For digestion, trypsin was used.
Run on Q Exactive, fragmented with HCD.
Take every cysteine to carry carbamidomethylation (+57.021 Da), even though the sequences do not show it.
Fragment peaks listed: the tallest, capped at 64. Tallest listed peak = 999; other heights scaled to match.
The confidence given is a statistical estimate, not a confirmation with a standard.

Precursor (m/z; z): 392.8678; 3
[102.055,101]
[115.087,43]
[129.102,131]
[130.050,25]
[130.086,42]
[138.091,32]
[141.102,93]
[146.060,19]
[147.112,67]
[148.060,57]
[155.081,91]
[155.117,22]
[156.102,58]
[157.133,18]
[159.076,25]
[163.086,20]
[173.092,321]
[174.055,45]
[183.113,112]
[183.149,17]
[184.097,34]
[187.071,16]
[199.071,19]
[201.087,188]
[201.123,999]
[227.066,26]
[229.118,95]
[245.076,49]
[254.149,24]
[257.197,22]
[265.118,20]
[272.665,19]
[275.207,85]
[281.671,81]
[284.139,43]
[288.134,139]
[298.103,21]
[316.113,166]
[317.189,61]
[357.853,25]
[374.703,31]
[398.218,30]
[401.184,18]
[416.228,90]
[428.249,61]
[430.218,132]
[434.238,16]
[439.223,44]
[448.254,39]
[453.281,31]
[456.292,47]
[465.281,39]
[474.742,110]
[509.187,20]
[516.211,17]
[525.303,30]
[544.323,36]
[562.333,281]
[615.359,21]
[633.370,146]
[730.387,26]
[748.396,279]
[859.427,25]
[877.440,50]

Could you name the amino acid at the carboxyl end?
Lysine, i.e. K.

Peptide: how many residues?
Length: 10 residues.

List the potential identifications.
DLAEDAPW[Trp->Kynurenin]KK [fairly confident, 90%]

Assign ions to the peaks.
147.11,y1
275.21,y2
465.28,y3
562.33,y4
281.67,y4^2
633.37,y5
317.19,y5^2
748.40,y6
374.70,y6^2
877.44,y7
439.22,y7^2
474.74,y8^2
229.12,b2
129.10,y1-18
130.09,y1-17
257.20,y2-18
448.25,y3-17
544.32,y4-18
730.39,y6-18
859.43,y7-18
430.22,y7-18^2
201.12,a2
159.08,int(DA-28)
173.09,int(AE-28)
187.07,int(DA)
201.09,int(AE)
227.07,int(ED-18)
245.08,int(ED)
288.13,int(PW[Trp->Kynurenin])
298.10,int(AED-18)
316.11,int(AED)
416.23,int(PW[Trp->Kynurenin]K)
102.06,imm E